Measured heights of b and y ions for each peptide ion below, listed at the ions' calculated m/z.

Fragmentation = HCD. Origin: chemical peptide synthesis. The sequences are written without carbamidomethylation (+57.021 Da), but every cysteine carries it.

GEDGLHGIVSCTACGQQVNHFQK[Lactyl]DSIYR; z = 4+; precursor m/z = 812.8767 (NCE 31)
175.119   753 y1
187.071   153 b2
327.166   88 y5^2
338.182   150 y2
359.120   89 b4
439.722   218 b9^2
451.266   29 y3
472.204   108 b5
538.298   717 y4
613.777   134 b12^2
633.317   789 y9^2
653.325   557 y5
666.284   808 b7
779.368   584 b8
803.902   667 y12^2
821.851   29 b16^2
853.441   104 y6
867.932   163 y13^2
878.437   699 b9
885.880   140 b17^2
896.442   1000 y14^2
904.403   145 b24^3
926.434   509 y23^3
965.469   340 b10
1011.976   142 y16^2
1021.478   142 y26^3
1128.568   24 y8
1226.547   38 b12
1235.566   105 y20^2
1265.627   333 y9
1379.670   316 y10
1399.616   116 b25^2
1478.739   207 y11
1642.695   30 b16

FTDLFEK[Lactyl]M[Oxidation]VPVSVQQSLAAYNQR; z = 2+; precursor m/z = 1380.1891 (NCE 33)
175.119   88 y1
249.123   33 b2
303.178   41 y2
364.150   137 b3
417.220   127 y3
477.234   162 b4
580.284   154 y4
624.303   26 b5
651.321   199 y5
722.358   177 y6
753.345   36 b6
835.442   63 y7
922.474   114 y8
953.461   65 b7
1050.533   103 y9
1100.497   61 b8
1178.591   194 y10
1199.565   32 b9
1277.660   85 y11
1364.692   240 y12
1463.760   31 y13
1560.813   1000 y14
1659.881   153 y15
1806.917   33 y16

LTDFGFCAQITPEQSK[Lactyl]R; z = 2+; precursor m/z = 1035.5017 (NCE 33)
175.119   408 y1
330.166   117 b3
462.267   98 y3
590.326   132 y4
681.324   75 b6
816.421   1000 y6
917.469   778 y7
1030.553   436 y8
1158.611   362 y9
1229.648   406 y10
1593.769   162 y13

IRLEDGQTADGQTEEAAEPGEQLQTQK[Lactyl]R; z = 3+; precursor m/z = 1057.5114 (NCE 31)
175.119   177 y1
270.192   52 b2
314.177   15 b5^2
375.235   187 y2
487.275   18 y7^2
503.294   158 y3
512.319   93 b4
604.341   104 y4
627.346   50 b5
628.833   1000 y10^2
684.367   13 b6
732.400   173 y5
812.426   29 b7
822.379   21 b15^2
845.484   46 y6
984.511   37 b9
1099.538   31 b10
1256.659   51 y10
1284.618   4 b12
1385.666   6 b13
1456.739   6 y12

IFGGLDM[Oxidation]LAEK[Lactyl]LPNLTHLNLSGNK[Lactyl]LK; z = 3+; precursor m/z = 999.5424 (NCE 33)
147.113   81 y1
260.197   91 y2
261.160   163 b2
318.181   61 b3
375.203   204 b4
460.313   47 y3
488.287   31 b5
574.356   46 y4
598.343   92 y10^2
631.377   123 y5
648.867   60 y11^2
705.409   34 y12^2
718.409   259 y6
750.349   107 b7
810.957   1000 y14^2
831.493   139 y7
863.433   33 b8
867.499   306 y15^2
934.470   24 b9
945.536   395 y8
967.557   159 y16^2
1032.078   206 y17^2
1058.620   374 y9
1063.513   37 b10
1067.597   327 y18^2
1124.139   104 y19^2
1195.679   307 y10
1197.657   82 y20^2
1255.170   59 y21^2
1263.629   29 b11
1296.727   273 y11
1368.734   68 y24^2
1369.215   69 b24^2
1409.811   74 y12
1523.854   60 y13
1620.907   843 y14
1733.991   100 y15
1934.107   54 y16

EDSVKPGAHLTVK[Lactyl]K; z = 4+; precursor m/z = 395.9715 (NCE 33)
147.113   271 y1
245.077   50 b2
309.187   58 y8^3
332.109   15 b3
341.538   42 y9^3
347.229   1000 y2
384.236   19 y10^3
399.248   292 y6^2
434.766   52 y7^2
446.270   52 y12^3
446.297   245 y3
463.277   279 y8^2
484.612   16 y13^3
511.803   901 y9^2
547.345   510 y4
575.851   154 y10^2
660.429   359 y5
797.488   133 y6
868.525   37 y7
925.547   119 y8
1022.599   87 y9

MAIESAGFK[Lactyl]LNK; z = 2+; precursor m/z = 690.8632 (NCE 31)
147.113   382 y1
203.085   1000 b2
316.169   393 b3
374.240   193 y3
445.212   133 b4
533.282   23 y9^2
560.789   50 b10^2
574.356   259 y4
589.824   6 y10^2
660.302   16 b7
721.424   102 y5
778.446   323 y6
849.483   281 y7
936.515   611 y8
1007.487   20 b9
1065.557   352 y9
1120.571   160 b10
1178.642   123 y10
1234.614   1 b11
1249.679   37 y11

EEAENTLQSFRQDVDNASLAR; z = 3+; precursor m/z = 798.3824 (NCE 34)
175.119   1000 y1
259.092   350 b2
330.130   157 b3
446.272   109 y4
631.352   422 y6
696.355   145 y12^2
739.871   375 y13^2
803.900   241 y14^2
845.448   203 y8
860.442   186 y15^2
910.966   292 y16^2
960.474   267 y9
1032.509   133 y18^2
1074.496   119 b19^2

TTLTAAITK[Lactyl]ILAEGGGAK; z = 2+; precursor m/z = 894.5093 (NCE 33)
147.113   55 y1
203.103   263 b2
218.150   58 y2
275.171   70 y3
316.187   68 b3
332.193   131 y4
389.214   542 y5
417.234   112 b4
487.282   22 b9^2
488.271   67 b5
518.257   405 y6
559.309   153 b6
589.294   701 y7
672.393   33 b7
702.378   626 y8
815.462   559 y9
973.556   23 b9
1015.578   341 y10
1116.626   1000 y11
1229.710   567 y12
1300.747   584 y13
1371.784   299 y14
1472.832   240 y15
1585.916   22 y16

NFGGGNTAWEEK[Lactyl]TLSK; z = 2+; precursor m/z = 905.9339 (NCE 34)
147.113   144 y1
234.145   159 y2
262.119   156 b2
319.140   63 b3
347.229   79 y3
448.277   107 y4
648.393   112 y5
777.435   129 y6
906.478   1000 y7
1092.557   293 y8
1163.594   183 y9
1264.642   90 y10
1378.685   52 y11
1435.706   30 y12
1492.728   52 y13
1549.749   97 y14